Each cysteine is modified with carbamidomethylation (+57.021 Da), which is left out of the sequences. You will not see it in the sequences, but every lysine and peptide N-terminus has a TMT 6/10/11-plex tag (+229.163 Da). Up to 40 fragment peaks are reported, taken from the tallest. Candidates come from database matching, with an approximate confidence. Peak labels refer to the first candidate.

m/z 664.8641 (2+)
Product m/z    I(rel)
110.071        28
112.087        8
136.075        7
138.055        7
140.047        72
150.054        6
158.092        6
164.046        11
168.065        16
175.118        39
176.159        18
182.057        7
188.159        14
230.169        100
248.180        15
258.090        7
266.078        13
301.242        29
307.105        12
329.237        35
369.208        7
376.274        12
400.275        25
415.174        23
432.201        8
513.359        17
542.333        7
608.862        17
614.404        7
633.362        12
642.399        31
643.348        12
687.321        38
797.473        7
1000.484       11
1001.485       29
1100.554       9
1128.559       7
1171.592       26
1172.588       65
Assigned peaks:
* 175.118 = y_1 +R
* 432.201 = y_3 +PC
* 687.321 = y_6 +PGT
* 1000.484 = y_9 +AIE
* 329.237 = b_1 +V
* 400.275 = b_2 +A
* 513.359 = b_3 +I
* 642.399 = b_4 +E
* 158.092 = y_1-NH3
* 415.174 = y_3-NH3
* 301.242 = a_1
* 614.404 = a_4
* 112.087 = R-NH3 immonium
* 230.169 = whole tag
Potential peptides:
* VAIEPGTPCR (0.99)
Modifications: only the fixed ones
Calculated monoisotopic mass: 1327.7121 Da
Bonds covered: 6 of 9
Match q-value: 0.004
Protein match: Sorbitol dehydrogenase (NEMVEDRAFT_v1g193535, A7SU04)
Organism: Nematostella vectensis
Order not shown by the fragments: P5-T7, P8-C9

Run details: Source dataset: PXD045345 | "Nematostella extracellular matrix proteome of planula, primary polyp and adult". Species sampled: Nematostella vectensis. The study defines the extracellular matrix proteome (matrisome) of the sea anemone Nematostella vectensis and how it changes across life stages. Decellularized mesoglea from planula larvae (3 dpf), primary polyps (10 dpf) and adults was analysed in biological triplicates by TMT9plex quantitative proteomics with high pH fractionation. Sample details: material: decellularized mesoglea (extracellular matrix). Digest: trypsin. Measured on Q Exactive.